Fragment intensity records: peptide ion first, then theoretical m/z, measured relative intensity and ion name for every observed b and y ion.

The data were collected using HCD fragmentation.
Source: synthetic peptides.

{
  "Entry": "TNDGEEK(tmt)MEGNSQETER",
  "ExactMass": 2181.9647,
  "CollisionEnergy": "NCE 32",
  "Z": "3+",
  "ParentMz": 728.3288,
  "peaks": [[984.444, 100, "y_15(2+)"], [920.407, 76, "y_8"], [833.899, 55, "y_12(2+)"], [926.931, 52, "y_14(2+)"], [1049.449, 48, "y_9"], [769.378, 42, "y_11(2+)"], [216.098, 31, "b_2"], [749.342, 25, "y_6"], [1180.490, 24, "y_10"], [898.420, 22, "y_13(2+)"], [175.119, 20, "y_1"], [863.385, 18, "y_7"], [662.310, 13, "y_5"], [331.125, 12, "b_3"], [534.252, 12, "y_4"], [405.209, 11, "y_3"], [1041.466, 8, "y_16(2+)"], [304.162, 6, "y_2"], [388.146, 5, "b_4"], [502.248, 4, "b_7(2+)"]]
}

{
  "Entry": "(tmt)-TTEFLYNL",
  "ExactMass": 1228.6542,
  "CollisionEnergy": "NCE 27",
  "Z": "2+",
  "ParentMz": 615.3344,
  "peaks": [[821.461, 100, "b_5"], [708.377, 47, "b_4"], [984.524, 38, "b_6"], [246.145, 22, "y_2"], [561.308, 8, "b_3"], [409.208, 7, "y_3"], [1098.567, 7, "b_7"], [132.102, 5, "y_1"]]
}

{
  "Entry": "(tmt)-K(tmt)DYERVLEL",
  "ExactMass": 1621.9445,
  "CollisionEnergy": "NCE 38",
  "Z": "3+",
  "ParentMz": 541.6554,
  "peaks": [[351.731, 100, "b_2(2+)"], [497.784, 31, "b_4(2+)"], [921.504, 22, "y_7"], [433.263, 18, "b_3(2+)"], [132.102, 16, "y_1"], [294.218, 11, "b_1(2+)"], [629.398, 7, "y_5"], [261.145, 4, "y_2"], [575.835, 4, "b_5(2+)"], [746.432, 4, "b_8(2+)"], [1036.531, 4, "y_8"], [625.369, 2, "b_6(2+)"], [681.911, 2, "b_7(2+)"], [758.441, 2, "y_6"]]
}

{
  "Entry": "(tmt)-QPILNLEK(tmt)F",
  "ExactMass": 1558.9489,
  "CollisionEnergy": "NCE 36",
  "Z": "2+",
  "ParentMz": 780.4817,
  "peaks": [[358.229, 100, "b_1"], [1202.735, 95, "y_8"], [523.344, 32, "y_2"], [992.598, 31, "y_6"], [879.514, 30, "y_5"], [568.366, 20, "b_3"], [652.387, 20, "y_3"], [795.493, 18, "b_5"], [765.471, 17, "y_4"], [681.450, 15, "b_4"], [697.942, 13, "b_8(2+)"], [455.282, 9, "b_2"], [908.577, 9, "b_6"], [1105.682, 6, "y_7"], [601.871, 3, "y_8(2+)"], [166.086, 1, "y_1"]]
}

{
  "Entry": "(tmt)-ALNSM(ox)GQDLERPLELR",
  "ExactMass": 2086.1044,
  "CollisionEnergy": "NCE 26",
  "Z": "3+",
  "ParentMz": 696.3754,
  "peaks": [[900.462, 100, "b_14(2+)"], [288.203, 95, "y_2"], [513.309, 41, "y_8(2+)"], [392.245, 18, "y_6(2+)"], [175.119, 15, "y_1"], [957.004, 14, "b_15(2+)"], [1062.509, 12, "b_8"], [730.872, 9, "b_11(2+)"], [627.382, 8, "y_5"], [301.207, 5, "b_1"], [893.959, 5, "y_15(2+)"], [414.291, 4, "b_2"], [835.940, 4, "b_13(2+)"], [1304.635, 4, "b_10"], [528.334, 3, "b_3"], [615.366, 3, "b_4"], [663.362, 3, "y_11(2+)"], [762.402, 3, "b_5"], [837.417, 3, "y_14(2+)"], [314.195, 2, "y_5(2+)"], [819.423, 2, "b_6"], [417.246, 1, "y_3"], [456.767, 1, "y_7(2+)"], [570.822, 1, "y_9(2+)"], [780.396, 1, "y_13(2+)"]]
}

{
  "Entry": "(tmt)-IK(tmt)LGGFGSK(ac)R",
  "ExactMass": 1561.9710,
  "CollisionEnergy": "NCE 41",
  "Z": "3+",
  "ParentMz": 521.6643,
  "peaks": [[175.119, 100, "y_1"], [610.869, 71, "y_9(2+)"], [750.389, 70, "y_7"], [566.368, 68, "b_7(2+)"], [609.884, 58, "b_8(2+)"], [343.254, 51, "b_1"], [350.760, 49, "b_2(2+)"], [863.473, 44, "y_8"], [537.857, 34, "b_6(2+)"], [464.323, 32, "b_5(2+)"], [694.937, 31, "b_9(2+)"], [693.368, 21, "y_6"], [407.302, 20, "b_3(2+)"], [489.278, 20, "y_4"], [435.812, 19, "b_4(2+)"], [345.224, 10, "y_2"], [636.346, 8, "y_5"], [700.512, 6, "b_2"], [1218.761, 5, "b_8"], [432.257, 4, "y_3"], [927.639, 3, "b_5"]]
}

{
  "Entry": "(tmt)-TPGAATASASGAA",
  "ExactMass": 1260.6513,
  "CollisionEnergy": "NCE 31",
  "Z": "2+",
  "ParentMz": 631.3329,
  "peaks": [[627.366, 100, "b_5"], [799.451, 71, "b_7"], [728.414, 61, "b_6"], [886.483, 50, "b_8"], [161.092, 34, "y_2"], [331.218, 32, "b_1"], [556.329, 32, "b_4"], [1044.552, 29, "b_10"], [957.520, 26, "b_9"], [218.114, 16, "y_3"], [305.146, 13, "y_4"], [1101.574, 13, "b_11"]]
}

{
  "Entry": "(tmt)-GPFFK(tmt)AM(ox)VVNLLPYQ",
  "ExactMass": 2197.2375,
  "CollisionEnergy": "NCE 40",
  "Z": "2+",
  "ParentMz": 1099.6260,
  "peaks": [[310.140, 100, "y_2"], [147.076, 78, "y_1"], [783.449, 64, "b_10(2+)"], [627.359, 58, "b_7(2+)"], [407.193, 50, "y_3"], [287.192, 47, "b_1"], [676.894, 33, "b_8(2+)"], [1035.639, 31, "b_5"], [678.381, 28, "b_4"], [1106.676, 28, "b_6"], [726.428, 25, "b_9(2+)"], [531.313, 22, "b_3"], [520.277, 6, "y_4"], [839.991, 6, "b_11(2+)"], [384.244, 3, "b_2"], [760.939, 3, "y_11(2+)"], [1253.712, 3, "b_7"]]
}

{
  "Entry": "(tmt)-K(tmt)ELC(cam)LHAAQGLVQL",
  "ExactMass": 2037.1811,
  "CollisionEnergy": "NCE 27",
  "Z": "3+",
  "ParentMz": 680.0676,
  "peaks": [[840.487, 100, "b_11(2+)"], [890.021, 92, "b_12(2+)"], [260.160, 72, "y_2"], [783.945, 53, "b_10(2+)"], [655.886, 39, "b_7(2+)"], [691.405, 39, "b_8(2+)"], [620.368, 33, "b_6(2+)"], [755.434, 31, "b_9(2+)"], [359.229, 19, "y_3"], [132.102, 8, "y_1"], [551.838, 8, "b_5(2+)"], [954.050, 8, "b_13(2+)"], [495.296, 3, "b_4(2+)"]]
}

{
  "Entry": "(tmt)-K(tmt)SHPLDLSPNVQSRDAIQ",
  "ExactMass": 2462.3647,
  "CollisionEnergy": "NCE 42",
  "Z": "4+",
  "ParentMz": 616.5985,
  "peaks": [[568.845, 100, "b_6(2+)"], [406.263, 79, "b_3(2+)"], [147.076, 48, "y_1"], [511.332, 15, "b_5(2+)"], [379.566, 14, "b_6(3+)"], [625.387, 13, "b_7(2+)"], [668.903, 13, "b_8(2+)"], [811.519, 13, "b_3"], [689.358, 11, "y_6"], [817.416, 10, "y_7"], [587.428, 9, "b_1"], [454.790, 8, "b_4(2+)"], [337.734, 7, "b_2(2+)"], [711.732, 7, "b_15(3+)"], [294.218, 5, "b_1(2+)"], [674.460, 5, "b_2"], [774.451, 5, "b_10(2+)"], [916.485, 5, "y_8"], [260.160, 4, "y_2"], [1030.528, 3, "y_9"], [417.260, 2, "b_7(3+)"], [478.622, 2, "b_9(3+)"], [602.326, 2, "y_5"], [1127.580, 2, "y_10"], [1136.683, 2, "b_6"], [446.271, 1, "b_8(3+)"]]
}

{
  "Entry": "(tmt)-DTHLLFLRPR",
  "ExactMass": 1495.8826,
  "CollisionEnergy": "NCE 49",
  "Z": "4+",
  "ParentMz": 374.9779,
  "peaks": [[345.197, 100, "b_1"], [175.119, 42, "y_1"], [272.172, 33, "y_2"], [446.245, 26, "b_2"], [583.304, 9, "b_3"], [344.716, 7, "y_5(2+)"], [292.156, 6, "b_3(2+)"], [401.258, 6, "y_6(2+)"], [271.182, 3, "y_4(2+)"], [457.800, 3, "y_7(2+)"], [688.425, 3, "y_5"], [230.147, 2, "y_5(3+)"], [541.357, 2, "y_4"]]
}

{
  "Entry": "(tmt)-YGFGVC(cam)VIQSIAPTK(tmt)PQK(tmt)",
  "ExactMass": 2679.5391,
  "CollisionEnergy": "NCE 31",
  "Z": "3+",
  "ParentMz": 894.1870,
  "peaks": [[1156.745, 100, "y_6"], [578.876, 76, "y_6(2+)"], [376.276, 67, "y_1"], [1012.512, 63, "b_7"], [601.387, 59, "y_3"], [614.395, 51, "y_7(2+)"], [1227.782, 47, "y_7"], [1040.587, 41, "b_15(2+)"], [1125.596, 39, "b_8"], [753.413, 31, "b_5"], [913.444, 31, "b_6"], [1524.808, 20, "b_12"], [778.482, 16, "y_10(2+)"], [964.574, 14, "y_13(2+)"], [1340.687, 14, "b_10"], [393.234, 12, "b_1"], [1144.664, 12, "y_17(2+)"], [1453.771, 12, "b_11"], [835.024, 10, "y_11(2+)"], [1042.619, 10, "y_15(2+)"], [1427.899, 10, "y_9"], [654.345, 8, "b_4"], [958.645, 8, "y_4"], [1555.957, 8, "y_10"], [504.334, 6, "y_2"], [597.323, 6, "b_3"], [450.255, 4, "b_2"]]
}

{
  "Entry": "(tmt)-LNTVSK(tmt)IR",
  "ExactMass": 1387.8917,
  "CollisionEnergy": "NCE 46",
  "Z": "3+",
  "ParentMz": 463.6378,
  "peaks": [[175.119, 100, "y_1"], [457.297, 43, "b_2"], [343.254, 35, "b_1"], [558.345, 30, "b_3"], [657.413, 10, "b_4"], [744.445, 8, "b_5"], [288.203, 7, "y_2"], [1046.652, 7, "y_7"], [732.493, 6, "y_4"], [523.830, 5, "y_7(2+)"]]
}

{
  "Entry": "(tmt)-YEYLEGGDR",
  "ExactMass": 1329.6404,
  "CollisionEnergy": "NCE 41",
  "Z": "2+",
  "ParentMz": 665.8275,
  "peaks": [[175.119, 100, "y_1"], [685.339, 83, "b_3"], [522.276, 78, "b_2"], [404.189, 72, "y_4"], [798.424, 34, "b_4"], [393.234, 30, "b_1"], [809.379, 29, "y_7"], [938.421, 22, "y_8"], [927.466, 18, "b_5"], [1156.536, 15, "b_8"], [646.315, 12, "y_6"], [533.231, 10, "y_5"], [984.488, 7, "b_6"], [347.167, 6, "y_3"], [290.146, 4, "y_2"], [1041.509, 4, "b_7"], [405.193, 3, "y_7(2+)"]]
}